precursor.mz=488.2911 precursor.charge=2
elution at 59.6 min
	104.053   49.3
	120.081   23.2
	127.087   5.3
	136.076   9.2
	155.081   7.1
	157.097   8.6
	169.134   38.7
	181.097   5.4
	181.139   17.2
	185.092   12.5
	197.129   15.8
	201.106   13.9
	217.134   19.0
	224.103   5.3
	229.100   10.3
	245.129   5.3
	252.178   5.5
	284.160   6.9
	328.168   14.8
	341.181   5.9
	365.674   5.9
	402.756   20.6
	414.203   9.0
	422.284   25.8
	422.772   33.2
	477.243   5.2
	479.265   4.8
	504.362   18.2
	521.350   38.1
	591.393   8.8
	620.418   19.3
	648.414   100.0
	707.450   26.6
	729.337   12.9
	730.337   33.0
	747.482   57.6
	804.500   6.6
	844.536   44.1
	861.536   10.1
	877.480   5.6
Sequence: MPVGSPLLR(+6)
ID confidence: 99%
Modifications: a heavy SILAC label on R9; Chemical formula: C37[13C]6H76N12O11S; Calculated monoisotopic mass: 974.5679 Da; Mass error: -0.2 ppm; Bond coverage: 6 of 8; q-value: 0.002; Protein match: Large ribosomal subunit protein mL66 (MRPS18A, Q9NVS2); Location: 174-182; Protein's organism: Homo sapiens; Precursor neutral mass: 974.568 Da
Annotation:
* 648.414 = y6
* 747.482 = y7
* 104.053 = imm M
* 844.536 = y8
* 169.134 = int PV-CO
* 422.772 = y8^2+
* 504.362 = y4
* 181.139 = y1
* 197.129 = int PV
* 328.168 = b3
* 201.106 = a2
* 185.092 = int SP
* 229.100 = b2
* 591.393 = y5
* 157.097 = int VG
* 341.181 = int PVGS

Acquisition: Taxon: Homo sapiens. Gastric cancer cell lysates mixed with a heavy SILAC-labelled reference proteome, digested, peptides fractionated, and fractions analysed by LC-MS/MS on a Q Exactive. Recorded for this sample: strain: SNU-1; material: cells; health: stomach cancer; fraction: fraction 7. For digestion, trypsin was used. Setup: Q Exactive, HCD.